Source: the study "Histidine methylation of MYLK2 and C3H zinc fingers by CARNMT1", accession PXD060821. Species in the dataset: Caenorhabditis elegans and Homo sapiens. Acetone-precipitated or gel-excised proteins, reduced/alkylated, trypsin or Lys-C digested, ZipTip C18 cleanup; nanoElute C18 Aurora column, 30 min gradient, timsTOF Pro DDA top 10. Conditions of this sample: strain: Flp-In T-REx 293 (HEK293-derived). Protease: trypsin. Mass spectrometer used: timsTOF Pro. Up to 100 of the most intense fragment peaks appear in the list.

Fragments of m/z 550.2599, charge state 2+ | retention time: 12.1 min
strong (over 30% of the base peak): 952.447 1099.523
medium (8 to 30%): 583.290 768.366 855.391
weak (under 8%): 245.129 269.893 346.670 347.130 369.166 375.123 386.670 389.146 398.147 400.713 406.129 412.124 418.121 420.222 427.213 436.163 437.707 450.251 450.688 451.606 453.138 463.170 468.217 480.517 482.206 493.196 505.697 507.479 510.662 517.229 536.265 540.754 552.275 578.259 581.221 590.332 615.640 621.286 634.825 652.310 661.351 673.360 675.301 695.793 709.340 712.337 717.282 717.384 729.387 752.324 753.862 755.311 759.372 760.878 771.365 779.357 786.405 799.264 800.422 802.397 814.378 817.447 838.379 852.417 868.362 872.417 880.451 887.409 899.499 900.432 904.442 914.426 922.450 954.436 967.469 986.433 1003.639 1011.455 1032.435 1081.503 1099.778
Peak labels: precursor+ at 1099.523; y9+ at 952.447; y8+ at 855.391; y7+ at 768.366; y5+ at 583.290; b2+ at 245.129; b8+ at 838.379; y9-NH3++ at 468.217; y4+ at 420.222
Potential peptides:
1. FPSGQYASSR: almost certain
Monoisotopic mass: 1098.5094 Da | Share of listed intensity explained: 59% | Bonds covered: 6 of 9 | Species: Homo sapiens | Neutral mass: 1098.505 Da | Order not fixed by the main ion series: G4-Q5, A7-S8, S9-R10